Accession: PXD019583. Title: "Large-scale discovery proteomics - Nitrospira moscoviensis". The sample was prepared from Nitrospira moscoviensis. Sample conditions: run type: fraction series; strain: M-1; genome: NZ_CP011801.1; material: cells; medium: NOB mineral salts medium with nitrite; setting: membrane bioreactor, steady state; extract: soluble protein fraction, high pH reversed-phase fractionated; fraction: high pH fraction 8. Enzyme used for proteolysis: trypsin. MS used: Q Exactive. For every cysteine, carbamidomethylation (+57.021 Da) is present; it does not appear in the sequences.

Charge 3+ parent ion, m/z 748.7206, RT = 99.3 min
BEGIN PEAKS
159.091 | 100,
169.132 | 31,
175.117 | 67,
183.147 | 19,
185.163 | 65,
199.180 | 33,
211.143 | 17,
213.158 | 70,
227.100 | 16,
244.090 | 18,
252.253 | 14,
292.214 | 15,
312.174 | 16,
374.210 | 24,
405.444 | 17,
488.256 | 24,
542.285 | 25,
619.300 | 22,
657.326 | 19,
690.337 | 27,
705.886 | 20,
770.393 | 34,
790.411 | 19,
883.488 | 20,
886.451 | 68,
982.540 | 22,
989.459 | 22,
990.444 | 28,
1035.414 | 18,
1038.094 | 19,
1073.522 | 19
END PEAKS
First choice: IVLACSFGAEDVVLLDMVHR, probability 90%
Modifications: only the fixed ones | Elemental formula: C99H162N26O29S2 | Theoretical neutral mass: 2243.1442 Da | Explained intensity: 37% | Protein match: Adenosine 5'-phosphosulfate reductase (cysH, A0A0K2G739) | Precursor neutral mass: 2243.140 Da | Order not shown by the fragments: I1-V2, L3-V12, L15-D16, M17-V18
Interpreted peaks:
175.117  y1
312.174  y2
542.285  y4
770.393  y6
883.488  y7
982.540  y8
213.158  b2
690.337  y12-NH3++
185.163  a2